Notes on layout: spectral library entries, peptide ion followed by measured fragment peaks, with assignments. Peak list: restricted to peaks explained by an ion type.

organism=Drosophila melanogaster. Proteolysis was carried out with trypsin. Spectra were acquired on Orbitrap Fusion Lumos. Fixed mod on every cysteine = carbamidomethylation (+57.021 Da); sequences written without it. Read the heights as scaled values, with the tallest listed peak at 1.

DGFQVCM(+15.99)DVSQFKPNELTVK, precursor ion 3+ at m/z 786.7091
```text
276.136;0.045 (int(FQ))
320.126;0.090 (b3)
448.184;0.082 (b4)
547.256;0.036 (b5)
729.363;0.028 (y18(3+))
800.450;0.172 (y7)
923.972;0.035 (y16-CH4SO(2+))
928.540;0.049 (y8)
955.970;0.119 (y16(2+))
1075.604;0.046 (y9)
1290.700;0.208 (y11)
1389.765;0.091 (y12)
1504.812;0.114 (y13)
1651.835;0.165 (y14)
1747.868;0.301 (y15-CH4SO)
1794.844;0.087 (y15-NH3)
1811.867;1.000 (y15)
1846.937;0.193 (y16-CH4SO)
1910.933;0.594 (y16)
1974.996;0.062 (y17-CH4SO)
2020.989;0.178 (y17-H2O)
2038.988;0.216 (y17)
```
Estimated probability: 0.99

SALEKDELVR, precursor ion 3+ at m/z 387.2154
```text
131.081;0.636 (a2)
159.075;0.137 (b2)
175.118;0.790 (y1)
257.159;0.116 (y2-NH3)
274.187;0.127 (y2)
371.708;0.144 (y6-NH3(2+))
501.283;0.143 (y8(2+))
516.316;0.275 (y4)
529.301;0.109 (b5)
631.341;0.989 (y5)
759.435;1.000 (y6)
870.472;0.507 (y7-H2O)
888.475;0.571 (y7)
```
Estimated probability: 0.99

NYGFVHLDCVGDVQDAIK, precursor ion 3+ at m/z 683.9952
```text
250.118;0.707 (a2)
260.196;0.045 (y2)
278.113;0.137 (b2)
331.234;0.075 (y3)
335.137;0.044 (b3)
441.223;0.088 (int(GFVH))
446.260;0.079 (y4)
574.317;0.142 (y5)
788.413;0.133 (y7)
845.433;0.887 (y8)
928.436;0.048 (b8-H2O)
944.504;0.123 (y9)
1104.531;0.125 (y10)
1106.483;0.084 (b9)
1219.559;0.331 (y11)
1332.632;0.259 (y12)
1469.717;0.348 (y13)
1568.771;0.123 (y14)
1772.853;1.000 (y16)
```
Estimated probability: 0.99

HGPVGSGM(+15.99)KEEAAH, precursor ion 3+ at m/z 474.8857
```text
156.076;0.370 (y1)
195.088;0.220 (b2)
298.151;0.045 (y3)
391.204;0.051 (b4)
427.194;0.052 (y4)
469.216;0.052 (precursor-NH3(3+))
556.234;0.106 (y5)
675.318;0.084 (b8-CH4SO)
684.341;0.072 (y6)
739.321;0.066 (b8)
1032.434;0.073 (y10)
1228.564;0.136 (y12)
1422.650;1.000 (precursor)
```
Estimated probability: 0.99

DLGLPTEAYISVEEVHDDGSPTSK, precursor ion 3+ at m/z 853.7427
```text
201.122;0.050 (a2)
229.117;0.053 (b2)
286.139;0.217 (b3)
328.152;0.016 (int(PTE))
432.244;0.025 (y4)
562.253;0.052 (int(PTEAY))
675.333;0.042 (int(PTEAYI))
743.842;0.022 (y14(2+))
806.356;0.017 (y8)
881.908;0.024 (y16(2+))
943.417;0.044 (y9)
981.950;0.028 (y18(2+))
1042.481;0.019 (y10)
1071.990;0.022 (y20-H2O(2+))
1080.994;0.048 (y20(2+))
1166.055;0.017 (y22(2+))
1171.518;0.014 (y11)
1300.578;0.042 (y12)
1399.645;0.022 (y13)
1486.659;0.164 (y14)
1599.730;0.039 (y15)
1762.797;0.016 (y16)
1833.859;0.068 (y17)
2160.980;1.000 (y20)
```
Estimated probability: 0.99